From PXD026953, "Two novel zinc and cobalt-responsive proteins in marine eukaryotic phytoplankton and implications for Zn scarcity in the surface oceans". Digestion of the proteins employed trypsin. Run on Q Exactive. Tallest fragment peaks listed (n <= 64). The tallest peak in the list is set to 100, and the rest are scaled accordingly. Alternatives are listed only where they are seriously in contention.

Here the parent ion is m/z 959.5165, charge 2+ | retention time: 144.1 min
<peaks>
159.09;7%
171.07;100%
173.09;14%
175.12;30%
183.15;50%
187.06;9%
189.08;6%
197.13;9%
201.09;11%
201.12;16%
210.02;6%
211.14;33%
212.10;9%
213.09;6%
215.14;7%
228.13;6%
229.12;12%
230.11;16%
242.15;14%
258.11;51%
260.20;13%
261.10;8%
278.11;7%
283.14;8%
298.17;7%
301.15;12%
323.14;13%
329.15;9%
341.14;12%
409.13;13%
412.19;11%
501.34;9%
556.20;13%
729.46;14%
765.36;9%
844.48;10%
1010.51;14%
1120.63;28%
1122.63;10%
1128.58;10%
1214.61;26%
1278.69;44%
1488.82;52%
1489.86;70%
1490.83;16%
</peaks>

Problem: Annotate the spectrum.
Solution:
  260.20 y2
  501.34 y4
  729.46 y6
  844.48 y7
  1120.63 y9
  1278.69 y11
  1488.82 y13
  201.09 b2
  258.11 b3
  329.15 b4
  412.19 b5-H2O
  173.09 a2
  230.11 a3
  301.15 a4

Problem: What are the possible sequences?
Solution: AEGATPISAYLDIDQIIK (prob. 99%)

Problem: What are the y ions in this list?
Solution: y2, y4, y6, y7, y9, y11 and y13.

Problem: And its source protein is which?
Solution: Pyruvate carboxylase (THAPSDRAFT_269908, B8CE42, Thalassiosira pseudonana), residues 49 to 66.